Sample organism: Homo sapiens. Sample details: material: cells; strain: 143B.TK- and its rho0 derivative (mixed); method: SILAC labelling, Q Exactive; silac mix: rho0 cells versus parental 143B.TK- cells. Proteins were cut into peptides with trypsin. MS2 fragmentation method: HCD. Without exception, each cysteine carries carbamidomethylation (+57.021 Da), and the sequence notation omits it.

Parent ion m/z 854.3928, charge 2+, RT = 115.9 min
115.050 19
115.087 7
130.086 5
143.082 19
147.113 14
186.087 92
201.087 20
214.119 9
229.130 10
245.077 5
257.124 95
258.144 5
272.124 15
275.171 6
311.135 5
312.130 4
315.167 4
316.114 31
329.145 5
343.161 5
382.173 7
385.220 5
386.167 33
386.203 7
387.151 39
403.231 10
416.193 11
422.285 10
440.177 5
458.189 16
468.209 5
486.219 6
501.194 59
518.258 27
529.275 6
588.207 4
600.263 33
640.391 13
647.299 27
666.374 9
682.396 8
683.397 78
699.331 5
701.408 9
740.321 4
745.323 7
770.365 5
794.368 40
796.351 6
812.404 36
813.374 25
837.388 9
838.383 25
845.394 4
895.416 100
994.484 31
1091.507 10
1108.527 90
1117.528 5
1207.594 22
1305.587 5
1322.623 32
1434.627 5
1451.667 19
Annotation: 115.050: b1; 115.087: int(AA-CO); 130.086: y1-NH3; 143.082: int(AA); 147.113: y1; 186.087: b2; 201.087: int(AE); 214.119: int(VN); 229.130: a3; 245.077: int(ED); 257.124: b3; 258.144: y2-NH3; 272.124: int(AAE); 275.171: y2; 315.167: int(NVT); 316.114: int(AED); 329.145: int(DVN); 385.220: y3-H2O; 386.167: b4; 386.203: y3-NH3; 387.151: int(AAED); 403.231: y3; 458.189: int(EDVN); 501.194: b5; 518.258: y4; 600.263: b6; 647.299: y5; 794.368: y6; 796.351: b8-NH3; 813.374: b8; 845.394: precursor-H2O++; 895.416: y7; 994.484: y8; 1091.507: y9-NH3; 1108.527: y9; 1207.594: y10; 1305.587: y11-NH3; 1322.623: y11; 1434.627: y12-NH3; 1451.667: y12
Proposed peptides:
1. [+43.0058]-AAAEDVNVTFEDQQK (secure)
Molecular formula: C71H110N20O29
Calculated mass: 1706.7748 Da
Error: -2.2 ppm
Share of listed intensity explained: 78%
Backbone bonds with an ion: 14 of 14
Protein match: Prefoldin subunit 4 (PFDN4, Q9NQP4)
Position in protein: 8-22
Species: Homo sapiens
Observed mass: 1706.771 Da